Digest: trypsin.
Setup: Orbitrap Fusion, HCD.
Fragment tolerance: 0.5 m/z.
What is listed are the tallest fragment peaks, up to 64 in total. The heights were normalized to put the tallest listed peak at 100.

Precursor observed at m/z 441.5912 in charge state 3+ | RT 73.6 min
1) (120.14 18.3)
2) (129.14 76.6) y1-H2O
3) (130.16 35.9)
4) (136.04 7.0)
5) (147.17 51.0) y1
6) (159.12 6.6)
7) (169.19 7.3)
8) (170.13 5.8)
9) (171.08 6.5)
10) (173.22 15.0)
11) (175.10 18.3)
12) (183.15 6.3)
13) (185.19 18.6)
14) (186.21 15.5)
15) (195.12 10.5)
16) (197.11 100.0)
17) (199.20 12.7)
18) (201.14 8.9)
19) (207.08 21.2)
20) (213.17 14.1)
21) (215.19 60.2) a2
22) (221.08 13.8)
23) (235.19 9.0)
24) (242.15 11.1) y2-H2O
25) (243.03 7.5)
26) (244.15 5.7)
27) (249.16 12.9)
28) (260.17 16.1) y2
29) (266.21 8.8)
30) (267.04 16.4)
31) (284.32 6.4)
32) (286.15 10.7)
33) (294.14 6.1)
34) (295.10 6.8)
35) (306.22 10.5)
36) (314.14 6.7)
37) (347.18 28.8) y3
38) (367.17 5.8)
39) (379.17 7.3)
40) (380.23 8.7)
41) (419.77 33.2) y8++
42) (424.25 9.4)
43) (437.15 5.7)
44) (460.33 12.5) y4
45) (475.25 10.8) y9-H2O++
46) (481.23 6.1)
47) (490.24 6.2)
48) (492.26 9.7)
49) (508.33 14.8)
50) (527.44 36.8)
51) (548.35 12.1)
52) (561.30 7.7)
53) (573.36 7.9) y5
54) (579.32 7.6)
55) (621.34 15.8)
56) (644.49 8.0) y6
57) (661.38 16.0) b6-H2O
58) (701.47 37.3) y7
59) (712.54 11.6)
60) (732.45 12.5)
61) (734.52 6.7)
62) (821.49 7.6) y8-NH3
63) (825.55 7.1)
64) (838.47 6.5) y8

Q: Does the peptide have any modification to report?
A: No.

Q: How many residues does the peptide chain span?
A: 12 residues in total.

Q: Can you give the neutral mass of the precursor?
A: Take the m/z, subtract 1.00728, multiply what remains by 3, and you get 1321.752 Da.

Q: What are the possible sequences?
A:
- EILEHGALLSIK 0.99

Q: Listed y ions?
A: y1, y2, y3, y4, y5, y6, y7 and y8.

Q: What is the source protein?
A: PCI domain-containing protein (AB1Y20_017529, A0AB34JLI8), residues 65 to 76.